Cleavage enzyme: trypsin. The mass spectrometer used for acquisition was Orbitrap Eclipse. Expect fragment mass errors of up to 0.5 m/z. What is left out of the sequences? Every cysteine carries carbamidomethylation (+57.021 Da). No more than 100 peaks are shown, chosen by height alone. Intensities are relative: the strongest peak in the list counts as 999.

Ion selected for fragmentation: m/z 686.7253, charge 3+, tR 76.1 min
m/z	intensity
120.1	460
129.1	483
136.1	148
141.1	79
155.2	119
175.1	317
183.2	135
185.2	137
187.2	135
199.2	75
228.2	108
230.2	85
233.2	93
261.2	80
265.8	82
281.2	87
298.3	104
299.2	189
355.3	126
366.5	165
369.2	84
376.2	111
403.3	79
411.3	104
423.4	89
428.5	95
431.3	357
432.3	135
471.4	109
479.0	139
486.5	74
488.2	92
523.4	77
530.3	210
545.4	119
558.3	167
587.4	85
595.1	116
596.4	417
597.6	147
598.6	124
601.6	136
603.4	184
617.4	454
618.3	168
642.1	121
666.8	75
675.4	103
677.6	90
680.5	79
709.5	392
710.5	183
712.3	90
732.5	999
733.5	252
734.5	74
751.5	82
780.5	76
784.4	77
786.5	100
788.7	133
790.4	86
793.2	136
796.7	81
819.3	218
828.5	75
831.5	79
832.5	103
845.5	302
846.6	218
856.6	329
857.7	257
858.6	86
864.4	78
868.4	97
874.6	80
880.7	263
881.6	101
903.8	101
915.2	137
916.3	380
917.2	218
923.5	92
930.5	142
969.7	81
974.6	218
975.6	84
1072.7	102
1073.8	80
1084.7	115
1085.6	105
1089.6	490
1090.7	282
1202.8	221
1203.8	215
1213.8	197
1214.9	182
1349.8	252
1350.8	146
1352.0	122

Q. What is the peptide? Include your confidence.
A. KVAPSIIFIDEIDSVGAKR
Conf.: 0.99

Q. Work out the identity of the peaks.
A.
- y1, 175.1
- y4, 431.3
- y5, 530.3
- y5++, 265.8
- y6, 617.4
- y7, 732.5
- y8, 845.5
- y8++, 423.4
- y9, 974.6
- y10, 1089.6
- y10++, 545.4
- y11, 1202.8
- y12, 1349.8
- y12++, 675.4
- y14++, 788.7
- y16++, 880.7
- y17++, 916.3
- b2, 228.2
- b3, 299.2
- b6, 596.4
- b7, 709.5
- b7++, 355.3
- b8, 856.6
- b9, 969.7
- b10, 1084.7
- b11, 1213.8
- b3-H2O, 281.2
- F immonium, 120.1
- y4 isotope, 432.3
- b6 isotope, 597.6
- y6 isotope, 618.3
- b7 isotope, 710.5
- y7 isotope, 733.5
- y9 isotope, 975.6
- y10 isotope, 1090.7
- b11 isotope, 1214.9
- y12 isotope, 1350.8

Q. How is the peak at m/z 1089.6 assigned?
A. The peak at m/z 1089.6 is y10: the last 10 residues (DEIDSVGAKR), charge 1+.